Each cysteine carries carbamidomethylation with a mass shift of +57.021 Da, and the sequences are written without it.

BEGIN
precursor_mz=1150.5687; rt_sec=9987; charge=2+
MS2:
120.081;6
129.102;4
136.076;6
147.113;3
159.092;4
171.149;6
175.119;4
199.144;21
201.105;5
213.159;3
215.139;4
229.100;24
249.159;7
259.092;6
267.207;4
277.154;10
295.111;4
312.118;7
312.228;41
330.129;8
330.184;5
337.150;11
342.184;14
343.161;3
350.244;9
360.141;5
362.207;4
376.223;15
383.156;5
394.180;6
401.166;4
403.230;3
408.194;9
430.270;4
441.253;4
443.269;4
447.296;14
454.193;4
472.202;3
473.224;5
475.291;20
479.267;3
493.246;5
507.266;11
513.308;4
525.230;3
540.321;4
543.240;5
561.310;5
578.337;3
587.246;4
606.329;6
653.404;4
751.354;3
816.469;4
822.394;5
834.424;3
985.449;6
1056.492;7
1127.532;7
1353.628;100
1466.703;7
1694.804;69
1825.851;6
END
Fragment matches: 175.119 is y1; 751.354 is y6; 822.394 is y7; 985.449 is y8; 1056.492 is y9; 1127.532 is y10; 1353.628 is y12; 1466.703 is y13; 1694.804 is y15; 1825.851 is y16; 199.144 is b2; 312.228 is b3; 475.291 is b4; 606.329 is b5; 834.424 is b7; 171.149 is a2; 447.296 is a4; 578.337 is a5; 201.105 is int. MP-CO; 213.159 is int. VL; 229.100 is int. MP; 249.159 is int. LY-CO; 277.154 is int. LY; 295.111 is int. YM; 342.184 is int. PMI; 360.141 is int. MPM; 376.223 is int. VLY; 408.194 is int. LYM; 473.224 is int. MPMI; 507.266 is int. VLYM; 136.076 is imm Y
Candidate: VVLYMPMIPEAAYAMLACTR (0.99)
Modifications: only the fixed ones | Bonds covered: 12 of 19 | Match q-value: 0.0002

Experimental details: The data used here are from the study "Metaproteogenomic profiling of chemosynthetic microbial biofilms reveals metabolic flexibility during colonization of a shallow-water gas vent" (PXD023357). Experimental condition: organism: microbial mat metagenome (Epsilon- and Gammaproteobacteria); material: filamentous microbial biofilm; setting: shallow-water marine gas vent, about 3 m depth; extract: total protein, Laemmli buffer and urea, in-gel trypsin digest; method: label-free nanoLC-MS/MS, C18, Q Exactive HF, data-dependent acquisition. Digestion protease: trypsin.